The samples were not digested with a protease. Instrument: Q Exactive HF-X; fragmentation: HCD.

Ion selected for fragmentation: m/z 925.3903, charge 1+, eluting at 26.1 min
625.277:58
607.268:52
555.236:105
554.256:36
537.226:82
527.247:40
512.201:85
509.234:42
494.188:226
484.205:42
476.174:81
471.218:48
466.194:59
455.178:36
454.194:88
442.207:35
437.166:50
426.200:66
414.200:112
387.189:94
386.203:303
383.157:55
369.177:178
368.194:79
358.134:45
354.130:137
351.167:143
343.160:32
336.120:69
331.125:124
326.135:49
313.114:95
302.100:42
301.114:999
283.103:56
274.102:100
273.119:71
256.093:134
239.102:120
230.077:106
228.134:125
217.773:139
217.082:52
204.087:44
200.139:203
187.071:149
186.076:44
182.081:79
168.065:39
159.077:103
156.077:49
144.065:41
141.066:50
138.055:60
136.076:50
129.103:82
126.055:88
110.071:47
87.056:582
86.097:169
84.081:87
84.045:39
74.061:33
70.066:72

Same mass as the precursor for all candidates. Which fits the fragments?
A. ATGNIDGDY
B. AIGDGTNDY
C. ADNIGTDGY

It's C: ADNIGTDGY. Count of matched b and y ions: 2 for A, 3 for B and 10 for C.

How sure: confident, 99%
Interpreted peaks:
m/z 74.061: imm. T
m/z 86.097: imm. L/I
m/z 87.056: imm. N
m/z 136.076: imm. Y
m/z 159.077: a2
m/z 182.081: y1
m/z 187.071: b2
m/z 200.139: internal-NI-CO
m/z 217.082: internal-TD
m/z 228.134: internal-NI
m/z 230.077: internal-DN
m/z 239.102: y2
m/z 256.093: internal-GTD-H2O
m/z 273.119: a3
m/z 274.102: internal-GTD
m/z 301.114: b3
m/z 331.125: internal-GTDG
m/z 336.120: y3-H2O
m/z 343.160: internal-DNI
m/z 354.130: y3
m/z 386.203: a4
m/z 387.189: internal-IGTD
m/z 414.200: b4
m/z 437.166: y4-H2O
m/z 454.194: b5-NH3
m/z 455.178: y4
m/z 471.218: b5
m/z 494.188: y5-H2O
m/z 512.201: y5
m/z 554.256: b6-H2O
m/z 555.236: b6-NH3
m/z 607.268: y6-H2O
m/z 625.277: y6